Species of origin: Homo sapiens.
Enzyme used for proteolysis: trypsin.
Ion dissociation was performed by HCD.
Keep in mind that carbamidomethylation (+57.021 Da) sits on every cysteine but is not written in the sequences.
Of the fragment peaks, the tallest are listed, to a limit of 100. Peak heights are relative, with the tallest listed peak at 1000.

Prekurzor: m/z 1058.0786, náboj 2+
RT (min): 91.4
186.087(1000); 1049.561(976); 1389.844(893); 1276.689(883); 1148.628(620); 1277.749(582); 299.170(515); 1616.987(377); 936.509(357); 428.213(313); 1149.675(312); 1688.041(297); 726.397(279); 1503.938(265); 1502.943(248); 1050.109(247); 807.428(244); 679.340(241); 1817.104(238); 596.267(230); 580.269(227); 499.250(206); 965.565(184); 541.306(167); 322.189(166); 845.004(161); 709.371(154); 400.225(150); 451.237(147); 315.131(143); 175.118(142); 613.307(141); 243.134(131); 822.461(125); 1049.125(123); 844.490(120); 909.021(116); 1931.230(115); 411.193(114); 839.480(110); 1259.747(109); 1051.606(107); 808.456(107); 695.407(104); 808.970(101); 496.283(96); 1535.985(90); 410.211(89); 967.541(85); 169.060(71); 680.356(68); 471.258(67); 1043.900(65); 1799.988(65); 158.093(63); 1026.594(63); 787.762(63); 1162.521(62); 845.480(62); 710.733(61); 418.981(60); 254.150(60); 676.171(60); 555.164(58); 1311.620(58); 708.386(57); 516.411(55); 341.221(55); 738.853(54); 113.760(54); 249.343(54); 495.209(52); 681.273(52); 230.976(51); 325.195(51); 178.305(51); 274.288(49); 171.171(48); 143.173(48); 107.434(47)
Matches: {"GQLEANLLQVLEKVEEFR": 0.99}
Calculated mass: 2114.1372 Da
Precursor error: +2.6 ppm
Matched intensity: 43%
Residues whose order the peaks leave open: G1-Q2, N6-L8, L11-E12
Fragment ions: 186.087 -> b2, 1049.561 -> y8, 1276.689 -> y10, 1148.628 -> y9, 299.170 -> b3, 428.213 -> b4, 807.428 -> y6, 679.340 -> y5, 596.267 -> b6-NH3, 580.269 -> y4, 499.250 -> b5, 322.189 -> y2, 315.131 -> internal-EAN, 175.118 -> y1, 243.134 -> internal-LE, 411.193 -> b4-NH3, 169.060 -> b2-NH3, 471.258 -> a5, 158.093 -> a2, 341.221 -> internal-NLL